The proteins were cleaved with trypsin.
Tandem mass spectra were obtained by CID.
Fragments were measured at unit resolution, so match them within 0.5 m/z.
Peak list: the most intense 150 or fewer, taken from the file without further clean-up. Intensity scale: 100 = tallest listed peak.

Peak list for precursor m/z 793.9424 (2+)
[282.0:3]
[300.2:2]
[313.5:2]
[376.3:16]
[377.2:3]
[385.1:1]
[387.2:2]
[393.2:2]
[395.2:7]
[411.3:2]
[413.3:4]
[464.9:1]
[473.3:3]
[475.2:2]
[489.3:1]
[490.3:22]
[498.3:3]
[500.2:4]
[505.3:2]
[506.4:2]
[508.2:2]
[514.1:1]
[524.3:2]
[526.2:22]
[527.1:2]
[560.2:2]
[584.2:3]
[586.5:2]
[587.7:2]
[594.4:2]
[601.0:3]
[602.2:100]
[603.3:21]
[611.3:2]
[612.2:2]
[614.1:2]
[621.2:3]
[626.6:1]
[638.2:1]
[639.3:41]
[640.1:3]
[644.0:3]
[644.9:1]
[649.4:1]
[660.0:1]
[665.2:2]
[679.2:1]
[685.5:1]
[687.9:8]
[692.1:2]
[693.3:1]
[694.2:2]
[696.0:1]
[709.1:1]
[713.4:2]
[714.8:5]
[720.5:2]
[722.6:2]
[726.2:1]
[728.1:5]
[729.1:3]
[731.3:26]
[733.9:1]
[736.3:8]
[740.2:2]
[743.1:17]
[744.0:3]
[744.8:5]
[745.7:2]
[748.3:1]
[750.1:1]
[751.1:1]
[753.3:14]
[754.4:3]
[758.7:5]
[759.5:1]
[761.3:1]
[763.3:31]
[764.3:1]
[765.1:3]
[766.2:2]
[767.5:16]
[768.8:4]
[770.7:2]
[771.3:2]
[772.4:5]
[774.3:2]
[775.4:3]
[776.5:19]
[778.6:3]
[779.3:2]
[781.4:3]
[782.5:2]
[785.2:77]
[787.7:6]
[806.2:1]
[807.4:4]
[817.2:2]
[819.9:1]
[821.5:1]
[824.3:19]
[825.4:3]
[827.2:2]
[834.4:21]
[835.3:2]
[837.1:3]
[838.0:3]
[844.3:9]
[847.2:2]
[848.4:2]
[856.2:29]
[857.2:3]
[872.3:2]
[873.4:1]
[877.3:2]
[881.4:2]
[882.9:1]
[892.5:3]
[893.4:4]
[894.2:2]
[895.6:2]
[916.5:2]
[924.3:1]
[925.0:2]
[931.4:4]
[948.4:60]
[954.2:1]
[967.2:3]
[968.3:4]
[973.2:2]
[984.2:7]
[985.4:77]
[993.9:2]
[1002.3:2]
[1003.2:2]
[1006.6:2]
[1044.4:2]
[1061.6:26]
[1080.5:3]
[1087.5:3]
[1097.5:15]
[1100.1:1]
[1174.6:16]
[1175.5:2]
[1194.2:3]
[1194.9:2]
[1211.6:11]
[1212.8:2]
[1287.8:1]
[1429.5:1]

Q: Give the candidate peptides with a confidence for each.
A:
1. DPSLLINAC[Carbamidomethyl]LNK[TMT6plex] [0.99]

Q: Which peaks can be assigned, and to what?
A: 282.0 is b3-H2O | 376.3 is y1 | 377.2 is y1 isotope | 395.2 is b4-H2O | 473.3 is y2-NH3 | 490.3 is y2 | 498.3 is a5 | 508.2 is b5-H2O | 526.2 is b5 | 527.1 is b5 isotope | 611.3 is a6 | 621.2 is b6-H2O | 639.3 is b6 | 640.1 is b6 isotope | 753.3 is b7 | 754.4 is b7 isotope | 763.3 is y4 | 764.3 is y4 isotope | 785.2 is parent-H2O^2 | 807.4 is b8-NH3 | 824.3 is b8 | 825.4 is b8 isotope | 834.4 is y5 | 835.3 is y5 isotope | 931.4 is y6-NH3 | 948.4 is y6 | 1061.6 is y7 | 1080.5 is b10-NH3 | 1097.5 is b10 | 1174.6 is y8 | 1175.5 is y8 isotope | 1211.6 is b11

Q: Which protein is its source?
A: WD repeat-containing protein 13 (Wdr13, Q91V09), residues 369 to 380.